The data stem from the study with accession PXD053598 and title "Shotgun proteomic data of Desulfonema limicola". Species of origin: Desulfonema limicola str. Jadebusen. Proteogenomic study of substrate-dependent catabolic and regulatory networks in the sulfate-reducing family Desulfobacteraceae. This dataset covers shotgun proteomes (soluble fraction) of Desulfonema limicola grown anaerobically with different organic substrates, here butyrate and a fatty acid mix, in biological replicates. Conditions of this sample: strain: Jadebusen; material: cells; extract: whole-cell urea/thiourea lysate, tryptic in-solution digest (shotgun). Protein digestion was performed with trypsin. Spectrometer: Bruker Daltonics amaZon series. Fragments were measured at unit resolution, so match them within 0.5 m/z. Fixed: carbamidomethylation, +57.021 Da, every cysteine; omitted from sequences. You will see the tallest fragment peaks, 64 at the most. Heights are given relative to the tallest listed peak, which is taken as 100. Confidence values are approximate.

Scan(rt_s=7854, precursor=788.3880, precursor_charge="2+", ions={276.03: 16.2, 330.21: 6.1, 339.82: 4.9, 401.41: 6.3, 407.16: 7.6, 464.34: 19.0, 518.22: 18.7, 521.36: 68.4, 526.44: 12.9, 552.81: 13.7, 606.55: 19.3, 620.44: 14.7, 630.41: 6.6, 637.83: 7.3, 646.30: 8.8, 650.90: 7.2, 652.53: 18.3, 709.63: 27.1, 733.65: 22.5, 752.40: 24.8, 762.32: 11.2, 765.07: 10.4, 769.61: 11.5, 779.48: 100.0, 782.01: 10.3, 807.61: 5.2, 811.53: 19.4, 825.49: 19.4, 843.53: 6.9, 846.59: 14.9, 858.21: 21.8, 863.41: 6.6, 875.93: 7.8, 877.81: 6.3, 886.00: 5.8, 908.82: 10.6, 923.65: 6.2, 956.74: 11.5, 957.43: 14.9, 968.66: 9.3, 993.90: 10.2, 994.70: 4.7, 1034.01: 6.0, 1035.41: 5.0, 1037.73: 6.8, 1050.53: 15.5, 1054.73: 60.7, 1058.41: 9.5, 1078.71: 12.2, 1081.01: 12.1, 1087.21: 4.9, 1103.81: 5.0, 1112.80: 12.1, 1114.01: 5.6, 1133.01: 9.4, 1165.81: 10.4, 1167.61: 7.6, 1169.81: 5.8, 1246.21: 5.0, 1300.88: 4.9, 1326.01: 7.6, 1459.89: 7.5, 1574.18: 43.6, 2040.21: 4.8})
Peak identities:
mz,ion
407.16,y3
464.34,y4
521.36,y5
620.44,y6
709.63,y13^2+
733.65,y7
779.48,p-H2O^2+
825.49,b8-H2O
843.53,b8
846.59,y8
956.74,b9
1037.73,b10-H2O
1112.80,b11
1169.81,b12
1300.88,b13
Proposed sequence: ASDIDEVILVGGMTR - 99%
Modified residues: none
Elemental formula: C66H114N18O24S
Calculated mass: 1574.7974 Da
Precursor error: -22.8 ppm
Share of listed intensity explained: 37%
Bond coverage: 8 of 14
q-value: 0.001
Protein: Chaperone protein DnaK (dnaK, A0A975GEU7)
Residues: 326-340
Organism: Desulfonema limicola